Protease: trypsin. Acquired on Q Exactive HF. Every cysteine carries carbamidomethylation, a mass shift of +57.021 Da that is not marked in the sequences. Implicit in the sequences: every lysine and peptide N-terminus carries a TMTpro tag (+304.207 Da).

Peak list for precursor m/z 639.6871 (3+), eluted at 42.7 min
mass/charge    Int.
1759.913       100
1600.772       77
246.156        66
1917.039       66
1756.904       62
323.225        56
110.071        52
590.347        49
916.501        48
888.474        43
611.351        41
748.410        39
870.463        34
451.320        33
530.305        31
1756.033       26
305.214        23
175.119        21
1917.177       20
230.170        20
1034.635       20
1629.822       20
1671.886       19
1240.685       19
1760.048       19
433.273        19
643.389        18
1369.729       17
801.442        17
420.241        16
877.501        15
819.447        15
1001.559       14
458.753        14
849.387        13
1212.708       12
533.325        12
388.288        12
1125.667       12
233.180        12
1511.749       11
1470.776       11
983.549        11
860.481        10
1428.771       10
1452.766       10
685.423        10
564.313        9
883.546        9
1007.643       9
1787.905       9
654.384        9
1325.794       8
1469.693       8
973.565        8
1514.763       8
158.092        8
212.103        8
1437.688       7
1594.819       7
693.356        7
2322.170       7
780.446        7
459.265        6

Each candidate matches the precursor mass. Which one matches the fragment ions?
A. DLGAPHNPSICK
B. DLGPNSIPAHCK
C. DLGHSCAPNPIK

B = DLGPNSIPAHCK. Ion matches (b and y): 5 for A, 12 for B and 4 for C.

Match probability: 0.99
Peak labels: [(451.320, "y1"), (611.351, "y2"), (748.410, "y3"), (819.447, "y4"), (916.501, "y5"), (458.753, "y5^2+"), (420.241, "b1"), (533.325, "b2"), (590.347, "b3"), (801.442, "b5"), (888.474, "b6"), (1001.559, "b7"), (870.463, "b6-H2O"), (983.549, "b7-H2O"), (860.481, "a6"), (973.565, "a7"), (1917.039, "precursor"), (110.071, "Imm-H"), (305.214, "cleaved tag")]